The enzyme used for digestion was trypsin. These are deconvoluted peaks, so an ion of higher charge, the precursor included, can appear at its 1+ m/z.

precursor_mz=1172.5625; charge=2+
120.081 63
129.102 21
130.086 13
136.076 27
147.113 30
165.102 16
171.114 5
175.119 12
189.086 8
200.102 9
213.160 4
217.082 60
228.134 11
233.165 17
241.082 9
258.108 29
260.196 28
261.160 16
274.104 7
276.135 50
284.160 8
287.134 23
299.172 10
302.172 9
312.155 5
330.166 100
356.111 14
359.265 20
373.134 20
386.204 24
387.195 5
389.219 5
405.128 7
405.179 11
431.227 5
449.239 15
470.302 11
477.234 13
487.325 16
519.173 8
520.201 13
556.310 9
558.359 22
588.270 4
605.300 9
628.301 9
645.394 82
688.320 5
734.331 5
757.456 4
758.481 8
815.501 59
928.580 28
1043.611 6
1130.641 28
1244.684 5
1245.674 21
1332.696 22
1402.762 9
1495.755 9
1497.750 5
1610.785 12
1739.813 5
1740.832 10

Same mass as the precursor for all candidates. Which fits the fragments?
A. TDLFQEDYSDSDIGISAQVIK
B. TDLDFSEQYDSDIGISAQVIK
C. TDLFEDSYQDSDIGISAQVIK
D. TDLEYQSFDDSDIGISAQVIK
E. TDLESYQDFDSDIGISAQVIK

A
Counting the matched b and y ions gives 21 for A, 14 for B, 15 for C, 14 for D and 14 for E.

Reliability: 99%
Peaks accounted for: 330.166 (b3) | 645.394 (y6) | 120.081 (immonium F) | 217.082 (b2) | 815.501 (y8) | 276.135 (FQ internal) | 147.113 (y1) | 258.108 (QE internal) | 1130.641 (y11) | 928.580 (y9) | 260.196 (y2) | 136.076 (immonium Y) | 386.204 (SAQV internal) | 287.134 (SAQ internal) | 558.359 (y5) | 1332.696 (y13) | 1245.674 (y12) | 129.102 (y1-H2O) | 359.265 (y3) | 373.134 (QED internal) | 233.165 (LF-CO internal) | 261.160 (LF internal) | 487.325 (y4) | 449.239 (a4) | 477.234 (b4) | 520.201 (FQED internal) | 130.086 (y1-NH3) | 1610.785 (y15) | 470.302 (y4-NH3) | 228.134 (QV internal) | 405.179 (FQE internal) | 1740.832 (y16 M+1) | 299.172 (AQV internal) | 605.300 (b5) | 200.102 (AQ internal) | 302.172 (a3) | 1495.755 (y14) | 758.481 (y7) | 189.086 (a2) | 405.128 (SDSD internal) | 1043.611 (y10) | 312.155 (b3-H2O) | 389.219 (LFQ internal) | 734.331 (b6) | 1739.813 (y16) | 171.114 (IG internal) | 588.270 (b5-NH3) | 213.160 (VI internal)